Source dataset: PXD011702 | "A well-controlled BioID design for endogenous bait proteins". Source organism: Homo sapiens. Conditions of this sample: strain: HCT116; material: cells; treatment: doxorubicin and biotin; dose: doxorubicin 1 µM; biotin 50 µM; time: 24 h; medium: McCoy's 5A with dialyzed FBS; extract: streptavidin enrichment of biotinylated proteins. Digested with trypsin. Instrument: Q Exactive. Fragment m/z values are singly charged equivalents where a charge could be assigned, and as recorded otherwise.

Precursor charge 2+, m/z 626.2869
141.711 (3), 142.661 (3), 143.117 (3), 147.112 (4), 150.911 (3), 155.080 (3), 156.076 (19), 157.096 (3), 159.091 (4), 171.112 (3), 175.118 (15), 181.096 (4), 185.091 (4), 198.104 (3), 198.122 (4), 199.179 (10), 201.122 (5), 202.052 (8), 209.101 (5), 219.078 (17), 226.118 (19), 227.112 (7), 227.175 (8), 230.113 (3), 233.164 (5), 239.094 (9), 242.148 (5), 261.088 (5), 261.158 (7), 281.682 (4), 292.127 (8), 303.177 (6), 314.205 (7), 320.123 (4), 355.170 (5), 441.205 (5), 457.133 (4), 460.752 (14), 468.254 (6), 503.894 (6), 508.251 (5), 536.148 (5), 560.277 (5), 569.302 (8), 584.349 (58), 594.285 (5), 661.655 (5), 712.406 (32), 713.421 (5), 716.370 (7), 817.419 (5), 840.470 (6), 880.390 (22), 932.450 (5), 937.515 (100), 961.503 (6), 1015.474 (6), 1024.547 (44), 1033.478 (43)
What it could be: {"AM(+15.99)TDTFTLQAH": "99%"}
PTMs: oxidation on M2 | Precursor error: -0.7 ppm | Bond coverage: 9 of 10 | Source protein: Methylcrotonoyl-CoA carboxylase subunit alpha, mitochondrial (MCCC1, Q96RQ3) | Taxon: Homo sapiens | Peptide ends: one end was not made by the enzyme
Assigned peaks: 1033.478: y9, 156.076: y1, 219.078: b2, 569.302: y5, 292.127: a3, 227.112: y2, 716.370: y6, 468.254: y4, 1015.474: y9-H2O, 209.101: y2-H2O, 594.285: precursor-CH4SO 2+, 817.419: y7, 355.170: y3, 508.251: y9-H2O 2+, 932.450: y8, 320.123: b3, 155.080: b2-CH4SO